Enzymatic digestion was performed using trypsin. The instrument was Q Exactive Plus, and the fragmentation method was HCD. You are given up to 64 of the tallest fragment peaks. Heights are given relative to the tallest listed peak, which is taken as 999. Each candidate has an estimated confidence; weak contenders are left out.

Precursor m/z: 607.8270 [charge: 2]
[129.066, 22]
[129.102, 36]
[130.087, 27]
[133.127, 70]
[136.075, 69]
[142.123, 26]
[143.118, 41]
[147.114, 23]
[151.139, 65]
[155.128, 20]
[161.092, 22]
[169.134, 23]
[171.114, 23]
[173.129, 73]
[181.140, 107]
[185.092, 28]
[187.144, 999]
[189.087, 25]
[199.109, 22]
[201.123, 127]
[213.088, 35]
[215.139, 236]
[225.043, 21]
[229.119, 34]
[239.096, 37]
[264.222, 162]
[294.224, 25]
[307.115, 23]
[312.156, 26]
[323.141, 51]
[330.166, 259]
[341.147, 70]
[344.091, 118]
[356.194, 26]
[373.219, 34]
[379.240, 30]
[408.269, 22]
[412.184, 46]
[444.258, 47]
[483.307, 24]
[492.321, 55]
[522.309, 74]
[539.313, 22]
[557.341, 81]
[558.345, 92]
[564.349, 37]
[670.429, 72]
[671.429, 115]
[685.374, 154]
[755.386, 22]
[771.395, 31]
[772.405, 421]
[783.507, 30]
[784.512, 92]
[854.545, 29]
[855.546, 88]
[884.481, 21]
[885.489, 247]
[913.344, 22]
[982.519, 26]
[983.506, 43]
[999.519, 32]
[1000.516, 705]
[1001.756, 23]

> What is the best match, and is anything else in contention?
#1 TLDLSYNNIR[+6.0201], probability 99%

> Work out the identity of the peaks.
Y immonium at 136.075 | int LS-CO at 173.129 | y1 at 181.140 | a2 at 187.144 | int LS at 201.123 | b2 at 215.139 | int LD at 229.119 | y2 at 294.224 | b3-H2O at 312.156 | b3 at 330.166 | y3 at 408.269 | y4 at 522.309 | y5 at 685.374 | y6-NH3 at 755.386 | y6 at 772.405 | y7 at 885.489 | y8 at 1000.516

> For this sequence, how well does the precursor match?
Calculated m/z 607.8272 implies an error of -0.3 ppm.